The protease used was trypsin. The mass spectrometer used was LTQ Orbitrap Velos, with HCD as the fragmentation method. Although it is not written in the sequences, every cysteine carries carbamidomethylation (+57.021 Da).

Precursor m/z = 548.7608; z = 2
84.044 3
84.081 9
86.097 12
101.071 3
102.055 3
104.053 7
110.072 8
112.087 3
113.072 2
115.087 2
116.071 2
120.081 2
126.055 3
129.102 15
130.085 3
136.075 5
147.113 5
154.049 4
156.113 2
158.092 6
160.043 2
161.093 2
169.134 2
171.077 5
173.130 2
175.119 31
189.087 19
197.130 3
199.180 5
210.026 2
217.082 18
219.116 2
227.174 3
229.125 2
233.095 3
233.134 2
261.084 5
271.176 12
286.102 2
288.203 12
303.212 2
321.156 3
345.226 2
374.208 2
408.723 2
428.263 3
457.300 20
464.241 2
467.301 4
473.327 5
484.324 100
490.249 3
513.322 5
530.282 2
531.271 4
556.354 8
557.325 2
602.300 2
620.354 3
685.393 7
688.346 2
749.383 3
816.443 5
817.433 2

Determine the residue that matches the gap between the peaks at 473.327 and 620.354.
It works out to 147.027, which fits methionine (M) with oxidation (residue mass 147.035).

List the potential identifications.
SEMEM[Oxidation]GLRK (95%)

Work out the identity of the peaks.
189.087 = a2; 217.082 = b2; 129.102 = y1-18; 86.097 = imm. L/I; 84.081 = imm. K-17; 556.354 = y5-64; 104.053 = imm. M; 147.113 = y1; 816.443 = y7-64; 473.327 = y4; 130.085 = y1-17; 102.055 = imm. E; 620.354 = y5; 112.087 = imm. R-17; 84.044 = imm. E-18; 303.212 = y2

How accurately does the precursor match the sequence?
Error +1.6 ppm vs. calculated m/z 548.7599.